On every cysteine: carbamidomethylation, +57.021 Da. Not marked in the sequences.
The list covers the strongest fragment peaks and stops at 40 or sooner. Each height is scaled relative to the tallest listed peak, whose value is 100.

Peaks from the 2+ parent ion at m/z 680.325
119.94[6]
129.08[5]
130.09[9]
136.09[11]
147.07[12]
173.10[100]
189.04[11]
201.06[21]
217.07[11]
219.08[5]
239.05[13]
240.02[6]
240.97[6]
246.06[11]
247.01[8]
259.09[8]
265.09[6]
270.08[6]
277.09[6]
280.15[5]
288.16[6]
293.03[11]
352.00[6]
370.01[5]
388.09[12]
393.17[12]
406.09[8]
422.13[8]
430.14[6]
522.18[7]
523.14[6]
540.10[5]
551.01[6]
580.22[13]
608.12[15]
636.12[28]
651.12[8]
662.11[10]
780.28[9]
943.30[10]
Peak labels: 147.07 y1 +K | 246.06 y2 +V | 393.17 y3 +F | 522.18 y4 +E | 651.12 y5 +E | 780.28 y6 +E | 943.30 y7 +Y | 201.06 b2 +SL | 288.16 b3 +S | 580.22 b5 +EY | 129.08 y1-H2O | 130.09 y1-NH3 | 270.08 b3-H2O | 173.10 a2 | 119.94 immonium F | 136.09 immonium Y
Proposed peptide: SLSEYEEEFVK
Confidence: 0.99
PTMs: none
Chemical formula: C61H90N12O23
Explained intensity: 54%
Bond coverage: 9 of 10
From protein: Uncharacterized protein ORF72 (ORF72, F1D194)
Observed mass: 1358.635 Da

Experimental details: Species in the dataset: Vibrio cholerae O1 biovar El Tor str. N16961 and Vibrio phage ICP1_2006_E. Conditions of this sample: strain: ICP1_2006_Dha_E deltaCRISPR deltacas2-3; material: purified ICP1 virions; genotype: PLE-negative host; treatment: infection with ICP1_2006_Dha_E deltaCRISPR deltacas2-3 at MOI 2.5. The peptides come from proteins digested with trypsin. MS instrument: Orbitrap Fusion Lumos | fragmentation: HCD. Fragment tolerance: 0.5 m/z.